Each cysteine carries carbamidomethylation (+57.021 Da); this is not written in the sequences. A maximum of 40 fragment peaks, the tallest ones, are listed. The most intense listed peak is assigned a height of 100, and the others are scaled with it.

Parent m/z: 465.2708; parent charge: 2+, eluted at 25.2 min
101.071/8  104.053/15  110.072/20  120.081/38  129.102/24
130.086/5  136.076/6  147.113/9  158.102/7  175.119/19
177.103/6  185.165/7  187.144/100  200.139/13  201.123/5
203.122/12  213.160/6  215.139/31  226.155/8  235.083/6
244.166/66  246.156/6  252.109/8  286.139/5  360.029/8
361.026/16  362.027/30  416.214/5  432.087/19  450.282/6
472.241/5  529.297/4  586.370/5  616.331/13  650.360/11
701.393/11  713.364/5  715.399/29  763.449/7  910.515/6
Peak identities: 187.144 a2 | 244.166 y2 | 215.139 b2 | 715.399 y7 | 129.102 y1-H2O | 616.331 y6 | 147.113 y1 | 226.155 y2-H2O | 185.165 internal-IV-CO | 213.160 internal-IV | 286.139 internal-IGD | 416.214 y4 | 130.086 y1-NH3 | 201.123 internal-SI | 529.297 y5
Interpretation: TIVSIGDPK (0.99)
PTMs: none | Formula: C41H72N10O14 | Theoretical neutral mass: 928.5229 Da | Bonds covered: 6 of 8 | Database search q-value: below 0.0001
Probably co-isolated: MVNHFIAEFKR, charge 3, m/z 464.58; its peaks: 175.119 y1 | 450.282 y3 | 650.360 y5 | 763.449 y6 | 910.515 y7

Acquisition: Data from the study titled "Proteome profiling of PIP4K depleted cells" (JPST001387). This sample is of Homo sapiens origin. Sample conditions: strain: U2OS; material: cells. The protein sample was treated with trypsin for digestion. Mass spectrometer used: Q Exactive.